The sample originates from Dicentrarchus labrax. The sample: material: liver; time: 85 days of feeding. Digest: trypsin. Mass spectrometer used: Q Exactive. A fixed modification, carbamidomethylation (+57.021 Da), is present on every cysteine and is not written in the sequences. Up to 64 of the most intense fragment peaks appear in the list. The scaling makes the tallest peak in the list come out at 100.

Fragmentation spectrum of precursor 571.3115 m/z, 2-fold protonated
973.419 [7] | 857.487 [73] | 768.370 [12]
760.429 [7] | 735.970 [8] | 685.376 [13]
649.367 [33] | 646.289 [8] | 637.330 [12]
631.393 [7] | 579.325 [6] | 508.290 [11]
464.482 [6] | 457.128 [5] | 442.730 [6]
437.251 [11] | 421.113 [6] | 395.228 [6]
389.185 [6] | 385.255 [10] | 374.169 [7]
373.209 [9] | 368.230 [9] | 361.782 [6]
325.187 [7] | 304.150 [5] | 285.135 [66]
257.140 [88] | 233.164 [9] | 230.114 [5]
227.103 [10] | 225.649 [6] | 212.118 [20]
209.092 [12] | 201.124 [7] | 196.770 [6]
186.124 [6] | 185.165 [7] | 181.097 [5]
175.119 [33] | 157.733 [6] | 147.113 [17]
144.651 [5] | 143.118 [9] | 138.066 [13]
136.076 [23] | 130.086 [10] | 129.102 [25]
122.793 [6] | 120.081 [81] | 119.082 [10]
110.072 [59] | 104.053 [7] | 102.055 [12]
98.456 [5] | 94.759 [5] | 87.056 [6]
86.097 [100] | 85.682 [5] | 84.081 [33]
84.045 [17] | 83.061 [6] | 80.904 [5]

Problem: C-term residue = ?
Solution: R, that is, arginine.

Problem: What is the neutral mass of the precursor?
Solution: 1140.608 Da, i.e. (m/z − 1.00728) × 2.

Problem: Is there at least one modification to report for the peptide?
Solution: No, none to report.

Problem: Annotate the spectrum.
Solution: [(175.119, "y1 +R"), (385.255, "y3 +PL"), (631.393, "y5 +FV"), (760.429, "y6 +E"), (857.487, "y7 +P"), (285.135, "b2 +HF"), (368.230, "y3-17"), (257.140, "a2"), (209.092, "internal PE-18"), (227.103, "internal PE"), (374.169, "internal FPE"), (84.045, "imm(E-18)"), (86.097, "imm(L/I)"), (102.055, "imm(E)"), (110.072, "imm(H)"), (120.081, "imm(F)")]

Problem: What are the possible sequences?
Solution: {"HFPEFVPLR": "99%"}

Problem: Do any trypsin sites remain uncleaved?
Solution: There are none.

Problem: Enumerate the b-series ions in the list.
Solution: b2.

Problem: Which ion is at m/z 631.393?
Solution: m/z 631.393 is due to y5, that is, the last 5 residues (FVPLR), charge 1+.

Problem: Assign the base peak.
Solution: The peak at m/z 86.097 belongs to imm(L/I), i.e. the immonium ion of leucine or isoleucine.